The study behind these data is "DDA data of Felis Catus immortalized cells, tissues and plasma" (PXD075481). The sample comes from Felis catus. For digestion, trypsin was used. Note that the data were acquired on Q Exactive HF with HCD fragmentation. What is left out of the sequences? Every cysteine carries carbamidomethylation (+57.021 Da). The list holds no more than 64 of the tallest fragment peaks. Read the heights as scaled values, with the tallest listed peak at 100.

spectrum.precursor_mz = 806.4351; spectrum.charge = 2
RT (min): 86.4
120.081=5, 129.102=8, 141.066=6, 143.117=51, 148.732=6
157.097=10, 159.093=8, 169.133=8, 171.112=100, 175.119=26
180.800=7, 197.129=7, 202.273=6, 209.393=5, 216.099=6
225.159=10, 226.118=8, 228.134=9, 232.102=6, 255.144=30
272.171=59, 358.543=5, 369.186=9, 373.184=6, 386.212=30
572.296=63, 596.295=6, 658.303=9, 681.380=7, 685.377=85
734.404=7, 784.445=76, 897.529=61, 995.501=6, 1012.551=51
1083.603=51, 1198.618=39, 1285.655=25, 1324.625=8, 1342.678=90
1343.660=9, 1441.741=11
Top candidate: VAVGSDADLVIWNPR
P(correct): 0.99
Precursor mass error: +8.7 ppm
Bond coverage: 12 of 14
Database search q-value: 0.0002
Species: Felis catus
Order not fixed by the main ion series: V1-A2, D6-A7
Fragment matches:
120.081=5 <unknown>, 129.102=8 <int(VG-28)>, 141.066=6 <unknown>, 143.117=51 <a(2)>, 148.732=6 <unknown>
157.097=10 <int(VG)>, 159.093=8 <W immonium>, 169.133=8 <unknown>, 171.112=100 <b(2)>, 175.119=26 <y(1)>
180.800=7 <unknown>, 197.129=7 <unknown>, 202.273=6 <unknown>, 209.393=5 <unknown>, 216.099=6 <unknown>
225.159=10 <unknown>, 226.118=8 <unknown>, 228.134=9 <int(AVG)>, 232.102=6 <unknown>, 255.144=30 <y(2)-17>
272.171=59 <y(2)>, 358.543=5 <unknown>, 369.186=9 <y(3)-17>, 373.184=6 <unknown>, 386.212=30 <y(3)>
572.296=63 <y(4)>, 596.295=6 <unknown>, 658.303=9 <unknown>, 681.380=7 <unknown>, 685.377=85 <y(5)>
734.404=7 <unknown>, 784.445=76 <y(6)>, 897.529=61 <y(7)>, 995.501=6 <unknown>, 1012.551=51 <y(8)>
1083.603=51 <unknown>, 1198.618=39 <y(10)>, 1285.655=25 <y(11)>, 1324.625=8 <unknown>, 1342.678=90 <y(12)>
1343.660=9 <unknown>, 1441.741=11 <y(13)>